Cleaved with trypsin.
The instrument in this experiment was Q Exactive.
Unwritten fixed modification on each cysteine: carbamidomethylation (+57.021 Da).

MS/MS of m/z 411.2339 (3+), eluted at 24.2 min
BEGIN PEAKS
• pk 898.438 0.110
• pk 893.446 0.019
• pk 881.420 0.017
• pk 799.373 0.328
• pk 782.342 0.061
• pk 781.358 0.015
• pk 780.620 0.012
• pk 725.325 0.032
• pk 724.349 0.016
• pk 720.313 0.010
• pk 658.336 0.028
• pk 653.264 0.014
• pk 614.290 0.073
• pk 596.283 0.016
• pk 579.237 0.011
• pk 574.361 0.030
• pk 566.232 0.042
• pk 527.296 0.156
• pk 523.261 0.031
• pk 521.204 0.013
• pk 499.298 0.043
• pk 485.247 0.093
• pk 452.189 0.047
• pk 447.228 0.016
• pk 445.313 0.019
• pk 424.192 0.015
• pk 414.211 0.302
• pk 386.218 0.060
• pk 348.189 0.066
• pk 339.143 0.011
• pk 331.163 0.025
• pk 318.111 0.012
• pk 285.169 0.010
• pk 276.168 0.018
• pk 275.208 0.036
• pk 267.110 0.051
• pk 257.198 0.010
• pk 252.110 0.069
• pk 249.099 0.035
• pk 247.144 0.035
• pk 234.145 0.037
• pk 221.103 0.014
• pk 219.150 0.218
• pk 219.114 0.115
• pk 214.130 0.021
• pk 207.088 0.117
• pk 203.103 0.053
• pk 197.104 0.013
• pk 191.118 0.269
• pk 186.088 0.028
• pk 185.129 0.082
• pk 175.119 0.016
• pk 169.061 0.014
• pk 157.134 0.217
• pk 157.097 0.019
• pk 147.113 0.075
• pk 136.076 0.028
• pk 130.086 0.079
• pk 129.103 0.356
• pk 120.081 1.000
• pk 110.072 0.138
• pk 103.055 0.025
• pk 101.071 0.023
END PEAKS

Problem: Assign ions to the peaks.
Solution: y1 at 147.113; y2 at 275.208; y4 at 445.313; y5 at 574.361; b2 at 214.130; b3 at 285.169; b4 at 414.211; b5 at 527.296; b6 at 658.336; y1-H2O at 129.103; y1-NH3 at 130.086; y2-H2O at 257.198; b2-NH3 at 197.104; a4 at 386.218; a5 at 499.298

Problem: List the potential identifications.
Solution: GRAEIMEGLKK - 99%
Further peaks fit a co-eluting peptide: IAFVGQEHNSK (3+), giving b2 at 185.129; y2 at 234.145; y3 at 348.189; y4 at 485.247; y5 at 614.290; y7 at 799.373; y8 at 898.438